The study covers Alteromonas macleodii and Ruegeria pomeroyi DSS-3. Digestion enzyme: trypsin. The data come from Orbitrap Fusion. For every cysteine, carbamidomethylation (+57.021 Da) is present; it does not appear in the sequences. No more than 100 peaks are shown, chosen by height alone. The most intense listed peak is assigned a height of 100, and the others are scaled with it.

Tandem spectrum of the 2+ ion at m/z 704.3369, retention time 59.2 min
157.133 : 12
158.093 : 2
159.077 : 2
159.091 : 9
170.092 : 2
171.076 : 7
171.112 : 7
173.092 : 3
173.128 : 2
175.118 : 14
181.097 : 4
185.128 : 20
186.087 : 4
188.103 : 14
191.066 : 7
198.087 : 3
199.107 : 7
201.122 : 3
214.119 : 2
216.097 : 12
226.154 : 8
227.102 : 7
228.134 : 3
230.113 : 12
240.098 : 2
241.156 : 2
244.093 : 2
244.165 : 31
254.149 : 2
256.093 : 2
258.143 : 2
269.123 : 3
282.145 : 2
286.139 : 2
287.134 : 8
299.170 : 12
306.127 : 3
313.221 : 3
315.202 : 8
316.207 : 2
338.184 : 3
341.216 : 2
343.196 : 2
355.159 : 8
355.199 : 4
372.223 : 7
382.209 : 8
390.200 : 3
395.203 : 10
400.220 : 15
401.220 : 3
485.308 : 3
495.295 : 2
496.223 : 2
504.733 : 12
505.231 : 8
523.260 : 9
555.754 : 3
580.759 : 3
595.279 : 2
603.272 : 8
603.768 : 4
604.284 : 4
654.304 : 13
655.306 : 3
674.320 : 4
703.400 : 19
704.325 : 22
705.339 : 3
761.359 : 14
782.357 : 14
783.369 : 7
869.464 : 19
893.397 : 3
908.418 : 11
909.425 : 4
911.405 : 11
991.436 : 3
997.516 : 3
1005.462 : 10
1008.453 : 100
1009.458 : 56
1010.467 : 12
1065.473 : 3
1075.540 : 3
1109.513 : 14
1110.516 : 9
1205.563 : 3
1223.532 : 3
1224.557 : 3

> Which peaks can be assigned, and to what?
- a2, 157.133
- y1-17, 158.093
- internal TP-28, 171.112
- y1, 175.118
- internal TP-18, 181.097
- b2, 185.128
- internal AN, 186.087
- internal NT-28, 188.103
- internal NT-18, 198.087
- internal TP, 199.107
- internal NT, 216.097
- internal PE, 227.102
- internal ANT-18, 269.123
- b3-17, 282.145
- internal ANT, 287.134
- b3, 299.170
- y2, 338.184
- internal PEQ, 355.159
- a4, 372.223
- b4-18, 382.209
- y3, 395.203
- b4, 400.220
- b4 iso1, 401.220
- y8-17^2, 496.223
- y8^2, 504.733
- y8^2 iso1, 505.231
- y4, 523.260
- y10-18^2, 603.272
- y10-18^2 iso1, 603.768
- y5, 654.304
- y5 iso1, 655.306
- y6, 782.357
- y7-18, 893.397
- y7, 911.405
- y8-17, 991.436
- y8, 1008.453
- y8 iso1, 1009.458
- y8 iso2, 1010.467
- y9, 1109.513
- y9 iso1, 1110.516
- y10, 1223.532

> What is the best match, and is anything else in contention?
  LANTPEQMQGYR (0.99)